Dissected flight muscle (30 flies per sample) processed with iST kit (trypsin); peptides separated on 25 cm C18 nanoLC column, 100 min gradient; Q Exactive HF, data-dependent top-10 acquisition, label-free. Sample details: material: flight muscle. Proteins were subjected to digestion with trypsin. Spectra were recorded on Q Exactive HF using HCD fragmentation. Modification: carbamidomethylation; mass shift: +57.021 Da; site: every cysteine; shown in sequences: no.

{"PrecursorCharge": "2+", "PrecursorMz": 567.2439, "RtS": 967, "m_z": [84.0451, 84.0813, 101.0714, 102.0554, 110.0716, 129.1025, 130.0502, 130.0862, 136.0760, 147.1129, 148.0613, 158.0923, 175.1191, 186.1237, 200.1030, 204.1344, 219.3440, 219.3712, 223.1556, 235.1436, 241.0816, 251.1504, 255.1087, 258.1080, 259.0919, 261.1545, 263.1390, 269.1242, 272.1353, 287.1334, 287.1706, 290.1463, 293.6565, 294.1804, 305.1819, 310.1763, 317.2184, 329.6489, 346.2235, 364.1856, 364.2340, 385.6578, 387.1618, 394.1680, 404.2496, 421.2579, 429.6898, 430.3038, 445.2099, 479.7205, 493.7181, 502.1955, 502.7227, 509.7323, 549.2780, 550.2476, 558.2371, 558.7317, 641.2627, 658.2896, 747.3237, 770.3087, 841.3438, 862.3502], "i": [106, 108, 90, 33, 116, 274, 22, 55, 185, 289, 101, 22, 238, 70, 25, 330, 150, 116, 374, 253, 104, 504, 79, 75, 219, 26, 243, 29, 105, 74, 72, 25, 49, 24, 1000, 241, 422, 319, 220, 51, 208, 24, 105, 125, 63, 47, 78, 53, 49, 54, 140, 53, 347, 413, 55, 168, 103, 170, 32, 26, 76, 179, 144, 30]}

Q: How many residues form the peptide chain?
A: Length: 9 residues.

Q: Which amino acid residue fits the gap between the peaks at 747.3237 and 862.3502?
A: They sit 115.0265 apart, and that matches aspartate (D) (residue mass 115.0269).

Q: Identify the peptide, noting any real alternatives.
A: DRDRDEAQE
Conf.: firm, 99%

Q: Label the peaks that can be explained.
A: 84.0451 imm E-H2O, 101.0714 imm Q, 102.0554 imm E, 130.0502 y1-H2O+, 148.0613 y1+, 255.1087 b2-NH3+, 258.1080 y2-H2O+, 259.0919 y2-NH3+, 272.1353 b2+, 329.6489 b5++, 385.6578 b6-NH3++, 387.1618 b3+, 394.1680 b6++, 429.6898 b7++, 493.7181 b8++, 509.7323 y8++, 558.2371 prec-H2O++, 558.7317 prec-NH3++, 641.2627 b5-NH3+, 658.2896 b5+, 747.3237 y6+, 770.3087 b6-NH3+, 841.3438 b7-NH3+, 862.3502 y7+

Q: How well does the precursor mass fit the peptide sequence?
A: Referenced to the computed m/z of 567.2445, the error is -1.1 ppm.

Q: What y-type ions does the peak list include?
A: y1, y6, y7 and y8.